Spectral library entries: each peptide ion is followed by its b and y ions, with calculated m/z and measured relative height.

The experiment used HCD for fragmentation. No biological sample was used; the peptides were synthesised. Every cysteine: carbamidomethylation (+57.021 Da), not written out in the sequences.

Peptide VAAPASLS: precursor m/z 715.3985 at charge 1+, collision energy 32
171.113(130) "b(2)"
219.134(20) "y(2)"
242.150(100) "b(3)"
306.166(90) "y(3)"
339.203(120) "b(4)"
377.203(20) "y(4)"
410.240(60) "b(5)"
474.256(1000) "y(5)"
497.272(90) "b(6)"
545.293(180) "y(6)"
610.356(60) "b(7)"

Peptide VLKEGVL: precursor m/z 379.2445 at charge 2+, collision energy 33
132.102(660) "y(1)"
213.160(110) "b(2)"
231.170(60) "y(2)"
288.192(20) "y(3)"
417.234(90) "y(4)"
470.297(30) "b(4)"
527.319(420) "b(5)"
545.329(1000) "y(5)"
626.387(80) "b(6)"
658.413(530) "y(6)"

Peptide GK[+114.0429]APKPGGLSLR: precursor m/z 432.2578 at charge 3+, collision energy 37
175.119(80) "y(1)"
288.203(20) "y(2)"
300.167(20) "b(2)"
350.211(180) "y(7)++"
371.204(30) "b(3)"
375.235(70) "y(3)"
414.259(80) "y(8)++"
462.785(40) "y(9)++"
488.319(20) "y(4)"
498.303(90) "y(10)++"
545.341(70) "y(5)"
602.362(260) "y(6)"
699.415(1000) "y(7)"
827.510(70) "y(8)"
924.562(50) "y(9)"

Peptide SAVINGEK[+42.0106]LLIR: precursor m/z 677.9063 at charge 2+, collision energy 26
159.076(130) "b(2)"
175.119(110) "y(1)"
258.145(670) "b(3)"
288.203(130) "y(2)"
371.229(130) "b(4)"
401.287(100) "y(3)"
485.272(40) "b(5)"
492.795(80) "y(8)++"
514.371(90) "y(4)"
542.293(10) "b(6)"
549.338(160) "y(9)++"
598.872(50) "y(10)++"
671.336(10) "b(7)"
684.477(140) "y(5)"
813.519(100) "y(6)"
841.441(20) "b(8)"
870.541(500) "y(7)"
984.584(1000) "y(8)"
1067.609(10) "b(10)"
1097.668(420) "y(9)"
1196.736(50) "y(10)"

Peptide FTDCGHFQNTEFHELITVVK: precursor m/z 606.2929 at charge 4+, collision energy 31
147.113(597) "y(1)"
173.128(26) "y(3)++"
246.181(325) "y(2)"
249.123(338) "b(2)"
345.250(65) "y(3)"
446.297(117) "y(4)"
469.787(299) "y(8)++"
543.321(234) "y(9)++"
559.381(91) "y(5)"
607.843(26) "y(10)++"
614.656(65) "y(15)+++"
633.664(91) "y(16)+++"
658.366(39) "y(11)++"
672.465(169) "y(6)"
687.007(312) "y(17)+++"
715.388(91) "y(12)++"
718.261(65) "b(6)"
725.349(857) "y(18)+++"
759.032(1000) "y(19)+++"
779.417(104) "y(13)++"
801.508(312) "y(7)"
852.951(208) "y(14)++"
875.849(52) "b(14)++"
921.481(65) "y(15)++"
932.391(39) "b(15)++"
938.567(195) "y(8)"
949.992(117) "y(16)++"
1030.007(26) "y(17)++"
1085.635(65) "y(9)"
1337.521(65) "b(11)"